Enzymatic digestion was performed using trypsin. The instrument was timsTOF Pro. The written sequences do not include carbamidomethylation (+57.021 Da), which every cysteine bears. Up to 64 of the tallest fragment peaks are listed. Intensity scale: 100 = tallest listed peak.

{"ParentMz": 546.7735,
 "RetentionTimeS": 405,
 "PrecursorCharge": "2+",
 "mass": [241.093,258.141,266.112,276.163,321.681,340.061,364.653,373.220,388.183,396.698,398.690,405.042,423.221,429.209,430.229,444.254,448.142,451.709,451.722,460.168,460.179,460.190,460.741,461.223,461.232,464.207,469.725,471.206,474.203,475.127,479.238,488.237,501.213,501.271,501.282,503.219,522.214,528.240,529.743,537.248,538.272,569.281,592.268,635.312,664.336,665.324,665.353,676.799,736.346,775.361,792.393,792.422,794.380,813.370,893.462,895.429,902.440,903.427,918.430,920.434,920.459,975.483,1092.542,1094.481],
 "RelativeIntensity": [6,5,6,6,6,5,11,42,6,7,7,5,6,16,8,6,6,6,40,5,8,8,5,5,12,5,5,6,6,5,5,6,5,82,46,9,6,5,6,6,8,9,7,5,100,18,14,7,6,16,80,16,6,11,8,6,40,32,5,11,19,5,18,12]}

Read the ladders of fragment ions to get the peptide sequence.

With m/z 546.7735 and charge 2+, the precursor has a neutral mass of 1091.532 Da.

The y ladder begins at 19.018 (water plus a proton) and is read from the C-terminus:
y2 276.163: +257.145 = possibly E + K, or R + T (order not shown)
y3 373.220: +97.057 = P
y4 444.254: +71.034 = A
y5 501.282: +57.028 = G
y6 664.336: +163.054 = Y
y7 792.393: +128.057 = Q
y8 920.459: +128.066 = Q
From the end of the y ladder to the whole peptide (MH+): 172.08 = possibly A + T (order not shown)

The b ladder begins at 1.007 (a proton) and is read from the N-terminus:
b? 429.209: +428.202 = an open gap
b? 592.268: +163.059 = Y
b? 918.430: +326.162 = an open gap
Gap between the last b ion and the whole peptide (MH+, less water): 156.10 = R

The complement of y 276.163 lies 101.05 from b 918.430: T

The steps fix {172.08}QQYGAPTR, where a mass stands for residues that they leave open.

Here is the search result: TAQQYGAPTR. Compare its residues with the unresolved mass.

TA accounts for the 172.08 gap (calc. 172.085).
Calculated mass 1091.536 Da; observed 1091.532 Da.

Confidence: 99%
Matched peaks:
ion	m/z
y2 +TR	276.16
y3 +P	373.22
y4 +A	444.25
y5 +G	501.28
y6 +Y	664.34
y7 +Q	792.39
y7^2+	396.70
y8 +Q	920.46
y8^2+	460.74
b4	429.21
b5 +Y	592.27
b9	918.43
y7-NH3	775.36
y7-NH3^2+	388.18
y8-H2O	902.44
y8-NH3	903.43
y8-H2O^2+	451.72
precursor-NH3^2+	538.27
precursor	1092.54